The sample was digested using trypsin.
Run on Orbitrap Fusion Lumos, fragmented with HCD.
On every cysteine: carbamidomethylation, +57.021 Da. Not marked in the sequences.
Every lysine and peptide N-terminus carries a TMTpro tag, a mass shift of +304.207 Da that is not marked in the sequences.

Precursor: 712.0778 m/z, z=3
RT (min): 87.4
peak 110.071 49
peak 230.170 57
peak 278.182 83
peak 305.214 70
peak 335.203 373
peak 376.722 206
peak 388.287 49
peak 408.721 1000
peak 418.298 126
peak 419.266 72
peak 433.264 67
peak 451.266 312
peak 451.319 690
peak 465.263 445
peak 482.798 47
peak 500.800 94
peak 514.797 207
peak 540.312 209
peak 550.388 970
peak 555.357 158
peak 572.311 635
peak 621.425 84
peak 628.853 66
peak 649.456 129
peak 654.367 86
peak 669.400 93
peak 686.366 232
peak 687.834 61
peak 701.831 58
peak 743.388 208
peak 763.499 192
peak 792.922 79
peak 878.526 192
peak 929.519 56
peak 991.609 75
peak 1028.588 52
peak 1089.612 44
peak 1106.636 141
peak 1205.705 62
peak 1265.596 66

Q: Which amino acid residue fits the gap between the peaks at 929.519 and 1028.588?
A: The residue matching the gap of 99.069 is valine (V), residue mass 99.068.

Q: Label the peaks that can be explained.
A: imm. H 110.071 | b2^2 278.182 | whole tag 305.214 | b3^2 335.203 | b4^2 408.721 | b1 418.298 | y1 451.319 | b5^2 465.263 | b6^2 514.797 | y2 550.388 | b2 555.357 | b7^2 572.311 | b8^2 628.853 | y3 649.456 | b3 669.400 | b9^2 686.366 | b10^2 743.388 | y4 763.499 | b11^2 792.922 | y5 878.526 | b5 929.519 | y6 991.609 | b6 1028.588 | y7-NH3 1089.612 | y7 1106.636 | y8 1205.705

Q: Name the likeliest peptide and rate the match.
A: LHNM(+15.99)IVDLDNVVK
Confidence in the match: 0.99

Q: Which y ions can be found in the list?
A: y1, y2, y3, y4, y5, y6, y7 and y8.

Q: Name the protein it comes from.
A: MICOS complex subunit MIC60 (IMMT, Q16891), residues 331 to 343.

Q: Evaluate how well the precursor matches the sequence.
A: The calculated m/z equals 712.0777; accordingly, the error equals +0.1 ppm.